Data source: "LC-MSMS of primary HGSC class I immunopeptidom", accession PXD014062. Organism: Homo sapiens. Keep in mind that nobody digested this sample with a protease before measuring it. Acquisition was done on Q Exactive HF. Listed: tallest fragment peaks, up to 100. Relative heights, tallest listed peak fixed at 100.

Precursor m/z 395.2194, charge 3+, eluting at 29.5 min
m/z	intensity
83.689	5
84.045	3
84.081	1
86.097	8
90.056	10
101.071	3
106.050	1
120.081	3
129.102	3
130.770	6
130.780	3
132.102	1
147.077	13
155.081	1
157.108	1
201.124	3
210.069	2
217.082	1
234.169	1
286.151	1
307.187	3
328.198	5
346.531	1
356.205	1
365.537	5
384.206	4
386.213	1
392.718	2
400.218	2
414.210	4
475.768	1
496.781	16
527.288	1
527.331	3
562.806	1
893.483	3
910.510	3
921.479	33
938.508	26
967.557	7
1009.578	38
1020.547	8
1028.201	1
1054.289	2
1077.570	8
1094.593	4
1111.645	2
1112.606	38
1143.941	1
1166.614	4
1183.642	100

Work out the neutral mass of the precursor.
1182.636 Da, where the mass equals 3 times (m/z − 1.00728).

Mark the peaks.
90.056: y1 +A; 147.077: y2 +G; 400.218: y5 +PGV; 157.108: b2^2 +RR; 328.198: b4^2 +WR; 392.718: b5^2 +E; 938.508: b7 +PG; 1094.593: b9 +VG; 384.206: b5-17^2; 921.479: b7-17; 1020.547: b8-17; 1077.570: b9-17; 910.510: a7; 1183.642: p; 84.045: E-18 immonium

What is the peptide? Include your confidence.
RRWREPGVGA, high, 99%

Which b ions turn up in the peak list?
b2, b4, b5, b7 and b9.

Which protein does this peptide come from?
DDB1- and CUL4-associated factor 8 (DCAF8, Q5TAQ9), residues 559 to 568.